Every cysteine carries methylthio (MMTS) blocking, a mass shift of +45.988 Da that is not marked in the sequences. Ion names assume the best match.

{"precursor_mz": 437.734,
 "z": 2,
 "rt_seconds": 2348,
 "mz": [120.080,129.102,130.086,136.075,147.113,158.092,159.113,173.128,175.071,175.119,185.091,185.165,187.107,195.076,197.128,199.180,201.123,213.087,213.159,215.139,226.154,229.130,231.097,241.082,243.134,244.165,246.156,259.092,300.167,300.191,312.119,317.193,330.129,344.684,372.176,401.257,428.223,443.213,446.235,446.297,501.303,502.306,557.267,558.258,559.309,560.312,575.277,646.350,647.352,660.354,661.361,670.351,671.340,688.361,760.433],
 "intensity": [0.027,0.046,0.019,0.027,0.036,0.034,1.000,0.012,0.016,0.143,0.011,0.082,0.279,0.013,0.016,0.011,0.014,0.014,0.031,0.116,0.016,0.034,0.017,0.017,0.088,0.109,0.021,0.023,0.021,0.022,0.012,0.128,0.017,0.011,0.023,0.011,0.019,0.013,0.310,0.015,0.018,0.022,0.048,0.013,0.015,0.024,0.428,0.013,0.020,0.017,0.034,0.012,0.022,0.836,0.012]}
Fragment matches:
175.119  y1 +R
246.156  y2 +A
317.193  y3 +A
446.235  y4 +E
575.277  y5 +E
688.361  y6 +L
344.684  y6^2
187.107  b2 +SV
300.191  b3 +L
158.092  y1-NH3
229.130  y2-NH3
300.167  y3-NH3
428.223  y4-H2O
557.267  y5-H2O
670.351  y6-H2O
671.340  y6-NH3
159.113  a2
185.165  internal VL-CO
213.159  internal VL
215.139  internal LE-CO
231.097  internal EE-CO
241.082  internal EE-H2O
243.134  internal LE
259.092  internal EE
312.119  internal EEA-H2O
330.129  internal EEA
372.176  internal LEE
443.213  internal LEEA
Hits:
#1 SVLEEAAR | confident, 99%
PTMs: none; Backbone bonds with an ion: 6 of 7; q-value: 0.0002

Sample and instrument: The sample derives from Marchantia polymorpha. Enzymatic digestion was performed using trypsin. The instrument in this experiment was Orbitrap Exploris 480; ions were fragmented by HCD.